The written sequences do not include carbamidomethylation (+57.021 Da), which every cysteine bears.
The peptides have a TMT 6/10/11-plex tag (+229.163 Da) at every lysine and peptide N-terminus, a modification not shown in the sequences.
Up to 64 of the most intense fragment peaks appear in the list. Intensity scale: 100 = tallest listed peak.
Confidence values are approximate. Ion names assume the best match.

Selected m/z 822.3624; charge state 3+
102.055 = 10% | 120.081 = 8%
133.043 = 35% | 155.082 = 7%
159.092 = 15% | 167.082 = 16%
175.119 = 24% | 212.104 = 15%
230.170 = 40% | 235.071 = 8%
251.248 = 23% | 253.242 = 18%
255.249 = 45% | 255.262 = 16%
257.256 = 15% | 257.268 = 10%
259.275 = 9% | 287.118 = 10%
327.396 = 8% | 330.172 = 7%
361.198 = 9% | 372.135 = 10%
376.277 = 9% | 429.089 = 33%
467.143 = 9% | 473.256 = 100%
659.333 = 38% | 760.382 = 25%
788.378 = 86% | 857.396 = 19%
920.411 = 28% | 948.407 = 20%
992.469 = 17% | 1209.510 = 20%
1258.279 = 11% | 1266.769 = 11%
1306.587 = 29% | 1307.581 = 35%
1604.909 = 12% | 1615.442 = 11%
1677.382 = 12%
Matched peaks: y1 at 175.119, y2 at 361.198, y8 at 992.469, b3 at 473.256, b4 at 659.333, b5 at 788.378, b6 at 948.407, a5 at 760.382, a6 at 920.411, internal-PG at 155.082, internal-PN at 212.104, internal-CPN at 372.135, imm. E at 102.055, imm. F at 120.081, imm. C(cam) at 133.043, imm. W at 159.092, whole tag at 230.170
Candidate peptides:
* AGDWECPNPGCGNQNFAWR - confident
Modified residues: only the fixed ones | Molecular formula: C103[13C]4H150N31[15N]O32S2 | Monoisotopic mass: 2464.0640 Da | Precursor error: +0.6 ppm | Matched intensity: 55% | Source protein: EWS RNA-binding protein 1b (A0A3Q2D020) | Organism: Cyprinodon variegatus | Neutral mass: 2464.065 Da

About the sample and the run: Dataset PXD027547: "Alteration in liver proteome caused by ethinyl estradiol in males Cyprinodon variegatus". The material is from Cyprinodon variegatus. Sample conditions: run type: fraction series; material: liver; sex: male; TMT mix: 5 ethinyl estradiol 100 ng/L pools and 5 solvent control (DMSO) pools; time: 7 days exposure. Proteins were cut into peptides with trypsin. Spectra from LTQ Orbitrap Elite.